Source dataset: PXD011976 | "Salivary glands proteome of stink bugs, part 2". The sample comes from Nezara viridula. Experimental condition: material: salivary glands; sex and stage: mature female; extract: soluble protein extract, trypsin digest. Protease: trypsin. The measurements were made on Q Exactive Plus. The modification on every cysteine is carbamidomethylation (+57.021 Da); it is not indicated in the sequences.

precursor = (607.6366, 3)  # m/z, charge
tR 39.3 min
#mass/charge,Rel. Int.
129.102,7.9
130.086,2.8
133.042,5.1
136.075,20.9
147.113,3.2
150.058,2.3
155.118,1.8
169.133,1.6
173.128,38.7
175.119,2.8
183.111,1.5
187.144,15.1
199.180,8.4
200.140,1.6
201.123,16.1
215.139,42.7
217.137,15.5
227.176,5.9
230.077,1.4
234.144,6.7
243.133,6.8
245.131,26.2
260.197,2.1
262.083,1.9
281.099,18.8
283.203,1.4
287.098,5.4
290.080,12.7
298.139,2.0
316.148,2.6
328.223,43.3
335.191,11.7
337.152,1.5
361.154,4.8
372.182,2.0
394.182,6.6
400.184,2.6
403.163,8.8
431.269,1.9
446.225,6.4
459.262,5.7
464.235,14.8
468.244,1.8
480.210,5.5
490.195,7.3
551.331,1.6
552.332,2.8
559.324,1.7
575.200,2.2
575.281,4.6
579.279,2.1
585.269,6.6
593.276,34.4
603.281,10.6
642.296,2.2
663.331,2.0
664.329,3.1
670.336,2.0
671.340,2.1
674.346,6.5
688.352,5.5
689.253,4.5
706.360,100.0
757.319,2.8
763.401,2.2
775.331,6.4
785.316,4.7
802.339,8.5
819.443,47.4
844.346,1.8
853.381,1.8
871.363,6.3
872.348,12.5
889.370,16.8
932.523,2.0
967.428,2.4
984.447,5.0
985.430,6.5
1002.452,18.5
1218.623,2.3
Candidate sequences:
1. TVCELGDNLIIEETSK, almost certain
Modified residues: only the fixed ones
Elemental formula: C76H129N19O30S
Mass error: +0.3 ppm
Intensity explained: 69%
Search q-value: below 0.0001
Protein: Peptidase M24 domain-containing protein (NEZAVI_LOCUS12516, A0A9P0HM83)
Taxon: Nezara viridula
Explained peaks: 706.360 y(6), 819.443 y(7), 215.139 int. EL-CO, 173.128 a(2), 593.276 y(5), 1002.452 b(9), 889.370 b(8), 201.123 b(2), 464.235 y(4), 290.080 int. CE, 872.348 b(8)-NH3, 335.191 y(3), 603.281 b(5), 403.163 int. CEL, 199.180 int. LI-CO, 129.102 y(1)-H2O, 490.195 b(4), 243.133 int. EL, 234.144 y(2), 585.269 b(5)-H2O, 985.430 b(9)-NH3, 446.225 y(4)-H2O, 775.331 b(7), 871.363 b(8)-H2O, 227.176 int. LI, 688.352 y(6)-H2O, 287.098 int. GDN, 133.042 immonium C(cam), 984.447 b(9)-H2O, 361.154 b(3), 575.281 a(5), 147.113 y(1), 130.086 y(1)-NH3, 757.319 b(7)-H2O, 400.184 int. LGDN, 1218.623 y(11), 642.296 b(6)-H2O, 932.523 y(8), 262.083 int. CE-CO, 183.111 b(2)-H2O, 230.077 int. DN